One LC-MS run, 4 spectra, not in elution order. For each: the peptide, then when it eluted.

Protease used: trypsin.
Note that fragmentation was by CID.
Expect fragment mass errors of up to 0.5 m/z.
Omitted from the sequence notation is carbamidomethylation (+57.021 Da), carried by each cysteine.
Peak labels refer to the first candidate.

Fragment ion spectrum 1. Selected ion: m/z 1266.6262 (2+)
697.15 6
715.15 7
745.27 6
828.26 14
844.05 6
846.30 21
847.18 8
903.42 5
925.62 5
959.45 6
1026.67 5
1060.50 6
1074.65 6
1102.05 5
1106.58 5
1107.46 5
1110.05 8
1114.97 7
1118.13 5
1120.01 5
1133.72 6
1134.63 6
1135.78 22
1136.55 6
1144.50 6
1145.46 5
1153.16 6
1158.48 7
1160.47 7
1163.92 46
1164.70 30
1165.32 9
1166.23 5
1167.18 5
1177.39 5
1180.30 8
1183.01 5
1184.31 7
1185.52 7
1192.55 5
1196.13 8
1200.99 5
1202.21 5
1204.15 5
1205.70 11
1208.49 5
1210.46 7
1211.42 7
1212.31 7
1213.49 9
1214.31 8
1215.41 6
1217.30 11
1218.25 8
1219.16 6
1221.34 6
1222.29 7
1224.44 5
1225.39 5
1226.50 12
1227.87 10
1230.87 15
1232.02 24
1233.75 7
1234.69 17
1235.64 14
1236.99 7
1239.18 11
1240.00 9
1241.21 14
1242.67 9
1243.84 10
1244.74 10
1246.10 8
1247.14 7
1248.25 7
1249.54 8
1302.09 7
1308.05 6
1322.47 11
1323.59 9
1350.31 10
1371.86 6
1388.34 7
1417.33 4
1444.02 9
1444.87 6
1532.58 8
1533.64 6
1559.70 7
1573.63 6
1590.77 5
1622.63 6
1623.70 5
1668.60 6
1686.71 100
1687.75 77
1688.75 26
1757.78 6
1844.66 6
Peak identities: y7 at 745.27, y9 at 959.45, y12 at 1322.47, y14 at 1532.58, y16 at 1686.71, y17 at 1757.78, b12 at 1210.46, b15 at 1573.63, b8-H2O at 828.26, b12-H2O at 1192.55, b8 or y8 at 846.30, y12 iso1 at 1323.59, y14 iso1 at 1533.64, y16 iso1 at 1687.75
Interpretation: LSLVCDSAPGPITM[+15.9949]DLTGDLEALK (fairly high, 90%)
RT (min): 82.9

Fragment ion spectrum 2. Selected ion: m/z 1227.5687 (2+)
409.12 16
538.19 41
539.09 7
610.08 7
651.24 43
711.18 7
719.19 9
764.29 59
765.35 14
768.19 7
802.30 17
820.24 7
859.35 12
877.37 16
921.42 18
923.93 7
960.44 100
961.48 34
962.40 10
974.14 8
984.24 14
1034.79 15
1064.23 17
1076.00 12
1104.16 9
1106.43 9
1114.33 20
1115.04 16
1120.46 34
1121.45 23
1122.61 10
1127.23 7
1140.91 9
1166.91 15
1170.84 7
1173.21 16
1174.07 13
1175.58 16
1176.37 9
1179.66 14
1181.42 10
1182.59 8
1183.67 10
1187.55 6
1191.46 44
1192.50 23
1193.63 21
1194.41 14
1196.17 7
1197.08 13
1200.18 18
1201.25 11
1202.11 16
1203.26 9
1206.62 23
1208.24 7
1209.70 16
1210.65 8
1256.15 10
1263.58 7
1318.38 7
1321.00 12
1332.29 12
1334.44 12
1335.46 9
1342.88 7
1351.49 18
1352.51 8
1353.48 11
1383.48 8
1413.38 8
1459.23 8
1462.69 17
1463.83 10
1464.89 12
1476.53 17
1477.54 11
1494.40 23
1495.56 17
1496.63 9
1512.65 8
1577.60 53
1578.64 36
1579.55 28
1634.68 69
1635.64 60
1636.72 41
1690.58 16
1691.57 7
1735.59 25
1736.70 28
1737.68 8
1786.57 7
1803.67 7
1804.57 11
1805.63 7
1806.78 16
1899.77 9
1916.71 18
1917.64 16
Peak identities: y3 at 409.12, y4 at 538.19, y5 at 651.24, y6 at 764.29, y8 at 960.44, y9 at 1120.46, y10 at 1191.46, y11 at 1351.49, y13 at 1577.60, y14 at 1634.68, y15 at 1735.59, y16 at 1806.78, y19++ at 1114.33, y20++ at 1170.84, b6 at 719.19, b7 at 820.24, b8 at 877.37, b11 at 1263.58, b12 at 1334.44, b13 at 1494.40, b15 at 1690.58, b16 at 1803.67, b17 at 1916.71, b7-H2O at 802.30, b13-H2O at 1476.53, b8-H2O or y15-H2O++ at 859.35, y4 iso1 at 539.09, y6 iso1 at 765.35, y8 iso1 at 961.48, y9 iso1 at 1121.45, y10 iso1 at 1192.50, b12 iso1 at 1335.46, y11 iso1 at 1352.51, b13-H2O iso1 at 1477.54, b13 iso1 at 1495.56, y13 iso1 at 1578.64, y14 iso1 at 1635.64, b15 iso1 at 1691.57, y15 iso1 at 1736.70, b17 iso1 at 1917.64
Interpretation: ILCTCATGPECACPVLLEYAR (high, 99%)
RT (min): 66.6

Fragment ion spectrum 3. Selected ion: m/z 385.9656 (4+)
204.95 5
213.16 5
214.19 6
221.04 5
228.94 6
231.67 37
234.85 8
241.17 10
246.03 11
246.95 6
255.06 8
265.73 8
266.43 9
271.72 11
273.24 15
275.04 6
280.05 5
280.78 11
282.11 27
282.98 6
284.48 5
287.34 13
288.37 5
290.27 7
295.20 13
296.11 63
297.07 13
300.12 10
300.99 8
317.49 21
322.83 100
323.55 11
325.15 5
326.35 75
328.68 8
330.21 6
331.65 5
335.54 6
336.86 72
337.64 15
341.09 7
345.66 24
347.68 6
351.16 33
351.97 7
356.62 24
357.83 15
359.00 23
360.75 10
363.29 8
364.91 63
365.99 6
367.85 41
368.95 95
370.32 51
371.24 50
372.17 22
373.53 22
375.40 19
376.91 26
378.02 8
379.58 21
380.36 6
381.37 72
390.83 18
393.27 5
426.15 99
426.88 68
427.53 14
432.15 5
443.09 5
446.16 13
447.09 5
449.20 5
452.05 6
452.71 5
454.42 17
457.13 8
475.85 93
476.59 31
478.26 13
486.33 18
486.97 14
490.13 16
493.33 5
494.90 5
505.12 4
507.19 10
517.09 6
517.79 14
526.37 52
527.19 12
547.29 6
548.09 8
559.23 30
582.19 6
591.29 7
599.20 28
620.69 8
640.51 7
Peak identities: y4 at 507.19, y6++ at 390.83, y7++ at 426.15, y8++ at 475.85, y9++ at 526.37, b2 at 214.19, b7++ at 381.37
Interpretation: GRYLTVACIFRGK (high, 98%)
RT (min): 47.6

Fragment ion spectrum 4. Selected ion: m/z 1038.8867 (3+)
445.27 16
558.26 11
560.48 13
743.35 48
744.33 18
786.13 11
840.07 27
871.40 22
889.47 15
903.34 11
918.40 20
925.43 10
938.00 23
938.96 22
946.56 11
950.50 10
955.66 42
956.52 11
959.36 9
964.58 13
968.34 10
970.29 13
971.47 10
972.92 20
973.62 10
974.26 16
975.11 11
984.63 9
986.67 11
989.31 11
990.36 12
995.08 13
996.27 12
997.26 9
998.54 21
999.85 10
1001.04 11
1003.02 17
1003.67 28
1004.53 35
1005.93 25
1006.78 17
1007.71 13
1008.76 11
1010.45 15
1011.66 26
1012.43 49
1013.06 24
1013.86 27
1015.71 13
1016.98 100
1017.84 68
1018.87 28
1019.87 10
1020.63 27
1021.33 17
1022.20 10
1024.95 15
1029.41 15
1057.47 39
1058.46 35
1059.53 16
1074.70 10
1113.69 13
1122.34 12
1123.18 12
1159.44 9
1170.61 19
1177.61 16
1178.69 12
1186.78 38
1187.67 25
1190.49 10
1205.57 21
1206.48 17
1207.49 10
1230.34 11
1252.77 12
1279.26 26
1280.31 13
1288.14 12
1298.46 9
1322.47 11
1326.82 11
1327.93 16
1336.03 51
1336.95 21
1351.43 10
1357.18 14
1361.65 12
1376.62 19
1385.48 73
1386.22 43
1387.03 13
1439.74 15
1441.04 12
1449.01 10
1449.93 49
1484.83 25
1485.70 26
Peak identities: y4 at 445.27, y5 at 558.26, y7 at 743.35, y8 at 871.40, y9 at 1057.47, y10 at 1170.61, y11 at 1298.46, y17++ at 955.66, b10 at 1205.57, b17++ at 972.92, b20++ at 1186.78, b22++ at 1279.26, b23++ at 1336.03, b24++ at 1385.48, b26++ at 1484.83, b18++ or y18++ at 1029.41, y7 iso1 at 744.33, b10 iso1 at 1206.48
Interpretation: RTVDLLCSIFPSEVAQQLWQGQIVQAK (high, 99%)
RT (min): 88.6